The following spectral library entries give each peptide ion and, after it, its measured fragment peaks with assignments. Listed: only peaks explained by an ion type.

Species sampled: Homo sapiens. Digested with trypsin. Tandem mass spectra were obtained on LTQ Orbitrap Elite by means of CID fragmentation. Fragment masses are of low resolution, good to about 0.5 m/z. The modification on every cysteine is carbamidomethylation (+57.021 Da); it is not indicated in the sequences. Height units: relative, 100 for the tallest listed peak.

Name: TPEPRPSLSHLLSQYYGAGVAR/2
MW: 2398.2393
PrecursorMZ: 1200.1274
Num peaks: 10
910.22 4 y17^2
984.71 3 y9
1036.78 100 y19^2
1071.69 3 y10
1084.62 2 b10-H2O
1101.28 12 y20^2
1521.73 3 y14
1522.92 2 y14 isotope
1818.99 5 y17
1819.99 7 y17 isotope
Conf.: 99%

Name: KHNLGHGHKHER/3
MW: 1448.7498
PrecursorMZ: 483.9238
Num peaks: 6
353.67 10 y5^2
382.43 14 y6^2
441.22 100 y3
450.78 24 y7^2
593.15 18 y10^2
661.45 67 y11^2
Conf.: 99%

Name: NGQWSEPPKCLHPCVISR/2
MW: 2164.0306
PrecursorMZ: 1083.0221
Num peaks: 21
375.29 3 y3
556.41 4 b5-NH3
573.31 6 b5
684.14 9 y11^2
731.46 50 y6
732.63 100 y12^2
868.60 17 y7
869.63 3 y7 isotope
933.86 23 y15^2
981.70 6 y8
1026.12 3 y17^2
1141.61 11 y9
1269.84 2 y10
1297.82 3 b11
1366.80 6 y11
1417.88 4 b12-NH3
1434.80 16 b12
1435.73 9 b12 isotope
1463.93 55 y12
1464.88 46 y12 isotope
1592.83 3 y13
Conf.: 99%

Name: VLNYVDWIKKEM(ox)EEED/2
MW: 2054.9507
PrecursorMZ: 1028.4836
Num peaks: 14
865.53 48 y13^2
890.43 60 b7
897.49 35 b14^2
922.44 42 y14^2
925.39 48 y7
986.54 42 b8-NH3
1053.46 40 y8
1131.74 20 b9
1166.69 31 y9
1352.71 83 y10
1388.87 35 b11
1449.60 25 y11-H2O
1467.63 100 y11
1566.82 28 y12
Conf.: 99%

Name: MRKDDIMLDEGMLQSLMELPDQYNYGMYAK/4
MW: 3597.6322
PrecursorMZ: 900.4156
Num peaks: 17
423.67 5 y7^2
569.23 13 y5
570.17 6 y5 isotope
675.25 18 y11^2
732.38 11 y6
775.27 9 b13^2
839.04 6 b14^2
846.37 21 y7
930.18 18 b16-H2O^2
939.05 22 b16^2
1009.31 10 y8
1069.30 100 b18^2
1073.66 9 b27^3 or y18-H2O^2
1125.94 86 b19^2
1137.58 4 y9
1349.70 49 y11
1350.71 17 y11 isotope
Conf.: 99%